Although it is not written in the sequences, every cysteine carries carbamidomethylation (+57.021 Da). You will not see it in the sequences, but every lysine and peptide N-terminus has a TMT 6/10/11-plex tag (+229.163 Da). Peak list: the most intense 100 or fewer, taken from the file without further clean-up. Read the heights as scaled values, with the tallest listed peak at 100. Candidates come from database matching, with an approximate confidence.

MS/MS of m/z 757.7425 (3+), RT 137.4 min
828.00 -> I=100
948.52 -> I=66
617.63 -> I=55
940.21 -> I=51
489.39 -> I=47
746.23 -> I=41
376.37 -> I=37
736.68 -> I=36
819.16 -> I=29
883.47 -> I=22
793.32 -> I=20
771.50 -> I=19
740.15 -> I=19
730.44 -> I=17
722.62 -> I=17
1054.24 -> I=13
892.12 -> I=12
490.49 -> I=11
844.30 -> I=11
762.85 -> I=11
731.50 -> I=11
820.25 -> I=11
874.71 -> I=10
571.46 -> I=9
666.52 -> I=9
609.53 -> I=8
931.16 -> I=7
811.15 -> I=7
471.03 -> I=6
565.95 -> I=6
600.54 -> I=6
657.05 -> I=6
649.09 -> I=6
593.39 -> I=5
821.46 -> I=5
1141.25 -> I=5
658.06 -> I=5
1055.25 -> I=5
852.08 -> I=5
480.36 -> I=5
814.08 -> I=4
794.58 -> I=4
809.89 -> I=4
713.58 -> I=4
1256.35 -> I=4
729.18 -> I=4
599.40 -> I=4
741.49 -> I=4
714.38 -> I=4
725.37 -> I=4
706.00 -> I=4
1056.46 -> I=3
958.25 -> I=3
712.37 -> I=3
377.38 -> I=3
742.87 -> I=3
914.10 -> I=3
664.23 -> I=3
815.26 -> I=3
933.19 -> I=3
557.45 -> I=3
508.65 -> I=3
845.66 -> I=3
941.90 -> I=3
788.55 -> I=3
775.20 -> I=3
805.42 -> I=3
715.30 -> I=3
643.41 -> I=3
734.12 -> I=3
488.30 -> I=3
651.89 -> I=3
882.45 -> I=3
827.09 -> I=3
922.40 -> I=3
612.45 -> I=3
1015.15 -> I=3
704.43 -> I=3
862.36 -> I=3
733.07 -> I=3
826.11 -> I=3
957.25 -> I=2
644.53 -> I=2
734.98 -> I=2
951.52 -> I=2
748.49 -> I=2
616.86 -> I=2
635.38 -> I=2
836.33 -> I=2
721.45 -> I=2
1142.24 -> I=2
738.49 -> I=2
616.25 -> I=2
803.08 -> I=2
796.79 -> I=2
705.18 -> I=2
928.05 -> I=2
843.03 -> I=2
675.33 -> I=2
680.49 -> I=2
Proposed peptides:
1. SYLEAFNSN[+0.9840]GNNLQLK 90%
2. SYLEAFNSNGN[+0.9840]NLQLK 5%
The peaks do not settle the modification site.
Modified residues: deamidation on N9
Formula: C95[13C]8H161N23[15N]2O32
Mass error: +4.8 ppm
Intensity explained: 58%
Source protein: CUB and zona pellucida-like domain-containing protein 1 (CUZD1, Q86UP6)
Residues: 289-304
Protein's organism: Homo sapiens
Precursor neutral mass: 2270.206 Da
Annotated peaks (first sequence): 376.37 y1, 377.38 y1 M+1, 489.39 y2, 490.49 y2 M+1, 571.46 b8++, 593.39 b3, 609.53 y9++, 617.63 y3, 666.52 y10++, 730.44 y4, 740.15 y11++, 771.50 b12++, 793.32 b5, 819.16 b13-H2O++, 828.00 b13++, 844.30 y5, 892.12 b14++, 940.21 b6, 948.52 b15++, 1054.24 b7, 1055.25 b7 M+1

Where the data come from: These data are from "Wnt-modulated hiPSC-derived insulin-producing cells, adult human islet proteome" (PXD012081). Taxon: Homo sapiens. The sample: run type: fraction series; material: hiPSC-derived pancreatic endocrine cells and adult pancreatic islets (mixed in TMT pool); extract: basic pH reversed-phase peptide fraction. For digestion, trypsin was used. Peptides were fragmented with CID and the spectra were recorded on Orbitrap Fusion. Low-resolution MS/MS; allow 0.5 m/z on fragment masses.